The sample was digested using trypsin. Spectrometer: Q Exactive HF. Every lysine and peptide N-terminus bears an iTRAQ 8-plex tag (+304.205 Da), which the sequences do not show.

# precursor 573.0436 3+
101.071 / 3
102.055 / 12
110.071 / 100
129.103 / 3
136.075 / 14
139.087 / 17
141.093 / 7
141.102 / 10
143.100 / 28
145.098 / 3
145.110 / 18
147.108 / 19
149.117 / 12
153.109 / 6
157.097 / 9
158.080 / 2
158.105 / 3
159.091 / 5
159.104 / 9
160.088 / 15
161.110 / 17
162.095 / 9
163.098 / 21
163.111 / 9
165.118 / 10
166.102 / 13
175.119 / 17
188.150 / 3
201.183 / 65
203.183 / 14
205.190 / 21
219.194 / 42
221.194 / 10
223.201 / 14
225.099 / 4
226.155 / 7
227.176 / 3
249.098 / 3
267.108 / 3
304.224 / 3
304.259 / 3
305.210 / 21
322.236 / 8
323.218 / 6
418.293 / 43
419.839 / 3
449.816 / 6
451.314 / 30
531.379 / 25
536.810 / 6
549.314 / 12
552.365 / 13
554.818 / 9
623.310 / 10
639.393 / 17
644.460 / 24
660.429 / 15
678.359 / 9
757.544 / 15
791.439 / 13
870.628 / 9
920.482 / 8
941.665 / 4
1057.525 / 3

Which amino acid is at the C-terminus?
K, lysine.

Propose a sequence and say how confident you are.
LLLLLAHSTK (very high)

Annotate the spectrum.
110.071,Imm-H
305.210,tag ion
418.293,b(1)
451.314,y(1)
531.379,b(2)
552.365,y(2)
639.393,y(3)
644.460,b(3)
757.544,b(4)
870.628,b(5)
941.665,b(6)

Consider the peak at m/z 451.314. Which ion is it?
m/z 451.314 = y(1); the last residue (K), charge 1+.

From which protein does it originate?
ArfGAP with GTPase domain, ankyrin repeat and PH domain 2 (A0A3Q1EMY0), residues 1038 to 1047; the same sequence is also encoded elsewhere (other genes: 3).

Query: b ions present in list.
b1, b2, b3, b4, b5 and b6.

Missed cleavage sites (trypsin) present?
None were missed.